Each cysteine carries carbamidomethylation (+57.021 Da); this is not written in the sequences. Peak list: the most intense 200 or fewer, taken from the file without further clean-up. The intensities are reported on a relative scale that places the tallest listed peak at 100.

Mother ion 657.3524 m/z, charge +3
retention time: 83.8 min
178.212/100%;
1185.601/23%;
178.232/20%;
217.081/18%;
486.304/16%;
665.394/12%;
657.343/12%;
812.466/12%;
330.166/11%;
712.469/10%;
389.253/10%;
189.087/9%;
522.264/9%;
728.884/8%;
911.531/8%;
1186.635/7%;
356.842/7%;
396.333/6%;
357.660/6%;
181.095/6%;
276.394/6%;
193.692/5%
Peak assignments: [(389.25, "y2 +K(gg)K"), (665.39, "y4 +YL"), (812.47, "y5 +F"), (911.53, "y6 +V"), (1185.60, "y9 +GGC"), (728.88, "y12(2+) +SAL"), (217.08, "b2 +SE"), (330.17, "b3 +L"), (189.09, "a2")]
Top candidate: SELALSALGGCVFYLK(gg)K
Posterior probability: 95%
Other contenders: none
Modified residues: a diglycine remnant of ubiquitin on K16
Formula: C89H144N22O26S
Precursor mass error: +0.6 ppm
Explained intensity: 34%
Bonds covered: 8 of 16
Protein match: DNA mismatch repair protein Msh6 (MSH6, P52701)
Neutral mass: 1969.035 Da

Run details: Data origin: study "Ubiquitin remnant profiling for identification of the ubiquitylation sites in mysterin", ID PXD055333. The sample is from Homo sapiens. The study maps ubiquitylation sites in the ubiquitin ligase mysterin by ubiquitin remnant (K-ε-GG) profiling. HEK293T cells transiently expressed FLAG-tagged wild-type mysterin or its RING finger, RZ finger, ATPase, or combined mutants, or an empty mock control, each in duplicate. Sample conditions: strain: HEK293T; material: cells; extract: K-ε-GG ubiquitin remnant peptide enrichment. Proteolysis was carried out with trypsin. Which instrument and fragmentation? Orbitrap Fusion Lumos and HCD.